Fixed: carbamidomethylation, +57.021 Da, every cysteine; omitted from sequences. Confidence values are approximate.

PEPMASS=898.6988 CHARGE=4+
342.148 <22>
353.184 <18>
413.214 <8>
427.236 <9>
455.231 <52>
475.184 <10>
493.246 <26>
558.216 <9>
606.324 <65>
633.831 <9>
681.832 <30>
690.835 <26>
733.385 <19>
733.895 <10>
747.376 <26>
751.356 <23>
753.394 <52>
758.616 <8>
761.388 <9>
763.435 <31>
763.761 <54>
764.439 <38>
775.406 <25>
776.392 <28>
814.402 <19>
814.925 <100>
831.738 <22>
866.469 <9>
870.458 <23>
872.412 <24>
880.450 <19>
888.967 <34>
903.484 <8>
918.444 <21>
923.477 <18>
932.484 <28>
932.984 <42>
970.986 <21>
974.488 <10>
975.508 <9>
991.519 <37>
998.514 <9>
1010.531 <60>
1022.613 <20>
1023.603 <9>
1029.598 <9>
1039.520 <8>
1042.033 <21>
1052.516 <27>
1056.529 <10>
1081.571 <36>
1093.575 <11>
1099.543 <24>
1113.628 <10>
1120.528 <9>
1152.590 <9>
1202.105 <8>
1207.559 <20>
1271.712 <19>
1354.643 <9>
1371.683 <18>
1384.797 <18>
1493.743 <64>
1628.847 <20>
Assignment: QVPSKPIDHSTITSWVSPDFDTAAGSLFPAYQK as its M+1 isotope
Confidence: probable
Calculated mass: 3589.7729 Da
Share of listed intensity explained: 26%
Backbone bonds with an ion: 7 of 32
Source protein: RAD9, HUS1, RAD1-interacting nuclear orphan protein 1 (RHNO1, Q9BSD3)
Species: Homo sapiens
Order taken from the database: Q1-V16, P18-A23, G25-S26, P29-K33
Fragment ions: 475.184 PDFD internal, 606.324 y5, 753.394 y6, 866.469 y7, 880.450 b16-17(2+), 888.967 b16(2+), 923.477 b17-18(2+), 932.484 b17(2+), 932.984 b17(2+) iso1, 1010.531 y9, 1081.571 y10, 1354.643 b26-17(2+)

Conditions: Taxon: Homo sapiens. Conditions of this sample: strain: U2OS; treatment: hydroxyurea; time: 24 h; extract: His10-SUMO-2 conjugate purification (denaturing). Protease used: trypsin. The method of fragmentation was HCD.